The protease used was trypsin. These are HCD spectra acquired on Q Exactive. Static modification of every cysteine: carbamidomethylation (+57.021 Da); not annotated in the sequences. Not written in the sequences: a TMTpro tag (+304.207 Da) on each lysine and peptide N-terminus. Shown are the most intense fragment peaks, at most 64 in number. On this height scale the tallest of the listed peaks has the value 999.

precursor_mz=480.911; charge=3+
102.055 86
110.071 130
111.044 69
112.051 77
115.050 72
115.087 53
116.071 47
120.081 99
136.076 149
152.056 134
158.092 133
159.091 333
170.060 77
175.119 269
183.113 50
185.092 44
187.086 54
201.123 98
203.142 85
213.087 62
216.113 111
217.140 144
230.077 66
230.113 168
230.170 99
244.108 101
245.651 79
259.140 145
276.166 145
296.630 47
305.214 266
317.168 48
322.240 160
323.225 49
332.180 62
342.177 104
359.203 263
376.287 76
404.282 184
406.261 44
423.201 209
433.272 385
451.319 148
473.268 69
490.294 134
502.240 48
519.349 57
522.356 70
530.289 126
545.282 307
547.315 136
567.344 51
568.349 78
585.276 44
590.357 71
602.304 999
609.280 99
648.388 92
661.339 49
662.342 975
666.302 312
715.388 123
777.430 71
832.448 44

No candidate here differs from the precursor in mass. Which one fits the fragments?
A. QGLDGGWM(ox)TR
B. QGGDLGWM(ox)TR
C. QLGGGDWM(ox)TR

B

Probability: 99%
Interpreted peaks: 175.119 = y1, 276.166 = y2, 423.201 = y3, 609.280 = y4, 666.302 = y5, 433.272 = b1, 490.294 = b2, 547.315 = b3, 662.342 = b4, 832.448 = b6, 158.092 = y1-NH3, 259.140 = y2-NH3, 359.203 = y3-CH4SO, 545.282 = y4-CH4SO, 296.630 = y4-NH3 2+, 602.304 = y5-CH4SO, 715.388 = y6-CH4SO, 473.268 = b2-NH3, 530.289 = b3-NH3, 230.077 = internal GGD, 159.091 = imm W, 305.214 = cleaved tag